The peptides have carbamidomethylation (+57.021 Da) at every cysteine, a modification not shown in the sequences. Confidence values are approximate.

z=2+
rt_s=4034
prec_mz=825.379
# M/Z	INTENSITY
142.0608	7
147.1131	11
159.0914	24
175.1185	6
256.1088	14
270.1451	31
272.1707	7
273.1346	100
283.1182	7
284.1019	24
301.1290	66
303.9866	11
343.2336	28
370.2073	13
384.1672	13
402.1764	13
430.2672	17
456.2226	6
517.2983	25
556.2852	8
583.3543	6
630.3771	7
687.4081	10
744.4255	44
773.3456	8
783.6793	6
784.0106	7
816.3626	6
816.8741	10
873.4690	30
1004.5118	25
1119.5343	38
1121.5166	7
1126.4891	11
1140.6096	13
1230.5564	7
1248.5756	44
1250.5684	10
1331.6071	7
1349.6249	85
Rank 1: NWTEDMEGGISSPVK [near certain]
PTMs: none
Matched intensity: 78%
Backbone bonds with an ion: 12 of 14
Protein: Nuclear factor 1 (NFIC, A0AAA9TBG7)
Residues: 334-348
Organism: Bos taurus
Measured neutral mass: 1648.743 Da
Order taken from the database: N1-W2, P13-V14
Matched peaks: y1 = 147.1131, immonium W = 159.0914, a2 = 273.1346, b2-H2O = 283.1182, b2-NH3 = 284.1019, b2 = 301.1290, y3 = 343.2336, b3-H2O = 384.1672, b3 = 402.1764, y4 = 430.2672, y5 = 517.2983, y6 = 630.3771, y7 = 687.4081, y8 = 744.4255, precursor-H2O++ = 816.3626, y9 = 873.4690, y10 = 1004.5118, y11 = 1119.5343, y12-H2O = 1230.5564, y12 = 1248.5756, y13-H2O = 1331.6071, y13 = 1349.6249

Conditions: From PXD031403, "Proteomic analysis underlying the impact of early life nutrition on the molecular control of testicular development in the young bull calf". The biological material was derived from Bos taurus. Conditions of this sample: material: testes parenchyma. Proteins were proteolysed with trypsin. Spectra were recorded on Q Exactive using HCD fragmentation.